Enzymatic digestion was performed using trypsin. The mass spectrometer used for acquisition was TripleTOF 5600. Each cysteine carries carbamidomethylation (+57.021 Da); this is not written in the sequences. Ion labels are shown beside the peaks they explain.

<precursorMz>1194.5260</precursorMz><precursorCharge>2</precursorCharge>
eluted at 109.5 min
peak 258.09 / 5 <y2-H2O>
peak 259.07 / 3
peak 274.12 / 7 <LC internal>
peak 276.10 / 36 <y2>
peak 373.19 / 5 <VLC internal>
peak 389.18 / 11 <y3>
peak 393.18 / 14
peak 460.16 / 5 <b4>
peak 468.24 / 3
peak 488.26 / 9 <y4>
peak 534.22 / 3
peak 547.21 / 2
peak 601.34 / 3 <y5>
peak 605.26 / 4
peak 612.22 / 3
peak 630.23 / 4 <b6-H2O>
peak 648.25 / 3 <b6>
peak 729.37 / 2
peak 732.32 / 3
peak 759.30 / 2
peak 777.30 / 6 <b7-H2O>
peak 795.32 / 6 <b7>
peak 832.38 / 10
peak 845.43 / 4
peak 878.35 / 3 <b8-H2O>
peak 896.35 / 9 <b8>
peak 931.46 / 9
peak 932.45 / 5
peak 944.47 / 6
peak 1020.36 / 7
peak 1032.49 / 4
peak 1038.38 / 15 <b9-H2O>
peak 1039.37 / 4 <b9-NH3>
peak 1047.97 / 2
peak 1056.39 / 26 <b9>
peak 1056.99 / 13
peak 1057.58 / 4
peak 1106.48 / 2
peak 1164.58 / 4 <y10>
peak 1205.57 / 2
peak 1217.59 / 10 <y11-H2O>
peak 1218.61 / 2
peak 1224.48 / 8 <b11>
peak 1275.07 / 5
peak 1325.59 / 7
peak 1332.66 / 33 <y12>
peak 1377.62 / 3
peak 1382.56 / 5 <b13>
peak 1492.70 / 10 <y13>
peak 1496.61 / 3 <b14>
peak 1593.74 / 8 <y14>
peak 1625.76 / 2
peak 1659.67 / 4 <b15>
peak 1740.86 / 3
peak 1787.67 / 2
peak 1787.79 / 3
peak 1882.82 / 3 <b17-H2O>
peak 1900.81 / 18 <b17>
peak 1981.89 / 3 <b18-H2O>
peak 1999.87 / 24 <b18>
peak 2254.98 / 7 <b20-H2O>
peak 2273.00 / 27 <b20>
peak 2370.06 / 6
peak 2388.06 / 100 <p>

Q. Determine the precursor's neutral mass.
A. Taking the proton mass 1.00728 off the m/z and then multiplying by 2 gives 2387.037 Da.

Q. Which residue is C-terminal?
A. Proline, P.

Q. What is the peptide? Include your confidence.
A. DDQTSTFTCPAGTNYQIVLCP, probability 0.99

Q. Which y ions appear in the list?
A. y2, y3, y4, y5, y10, y12, y13 and y14.

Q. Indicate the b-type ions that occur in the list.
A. b4, b6, b7, b8, b9, b11, b13, b14, b15, b17, b18 and b20.

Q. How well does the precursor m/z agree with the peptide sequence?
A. A theoretical m/z of 1194.5278 puts the error at -1.5 ppm.